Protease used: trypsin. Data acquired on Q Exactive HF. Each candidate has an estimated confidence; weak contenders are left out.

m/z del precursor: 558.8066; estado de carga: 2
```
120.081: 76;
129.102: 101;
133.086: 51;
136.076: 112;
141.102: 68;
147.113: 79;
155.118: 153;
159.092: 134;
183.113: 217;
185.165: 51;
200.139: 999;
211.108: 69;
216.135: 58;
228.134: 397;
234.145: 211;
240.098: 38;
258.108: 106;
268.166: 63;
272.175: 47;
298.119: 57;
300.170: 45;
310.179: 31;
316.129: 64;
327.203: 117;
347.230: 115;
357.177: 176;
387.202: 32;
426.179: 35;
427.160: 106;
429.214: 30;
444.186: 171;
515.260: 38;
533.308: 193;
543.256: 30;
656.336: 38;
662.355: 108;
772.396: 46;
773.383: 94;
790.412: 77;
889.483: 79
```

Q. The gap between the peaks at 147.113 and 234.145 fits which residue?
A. The separation is 87.032, consistent with serine (S) at residue mass 87.032.

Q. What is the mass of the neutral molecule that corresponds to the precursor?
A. M = (m/z − 1.00728) × 2 = 1115.599 Da.

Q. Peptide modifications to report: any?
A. No, none to report.

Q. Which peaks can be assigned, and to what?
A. y1 (147.113), y2 (234.145), y3 (347.230), y4 (533.308), y5 (662.355), y6 (790.412), y7 (889.483), b2 (228.134), b3 (327.203), y1-H2O (129.102), y2-H2O (216.135), y6-H2O (772.396), y6-NH3 (773.383), b2-NH3 (211.108), b3-NH3 (310.179), a2 (200.139), int(QE-H2O) (240.098), int(QE) (258.108), int(WL-CO) (272.175), int(EW-H2O) (298.119), int(WL) (300.170), int(EW) (316.129), int(VQE) (357.177), int(WLS) (387.202), int(QEW-H2O) (426.179), int(EWL) (429.214), int(QEW) (444.186), int(VQEW) (543.256), imm. W (159.092)

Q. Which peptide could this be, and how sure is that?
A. NLVQEWLSK (prob. 99%)

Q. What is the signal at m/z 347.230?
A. The peak at m/z 347.230 belongs to y3, i.e. the last 3 residues (LSK), charge 1+.

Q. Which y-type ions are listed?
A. y1, y2, y3, y4, y5, y6 and y7.

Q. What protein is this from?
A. Intestinal-type alkaline phosphatase (Iap, P24822), residues 251 to 259; it is shared, with other genes numbering 1.

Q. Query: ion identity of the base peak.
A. m/z 200.139 represents a2, namely the first 2 residues (NL), charge 1+, minus CO.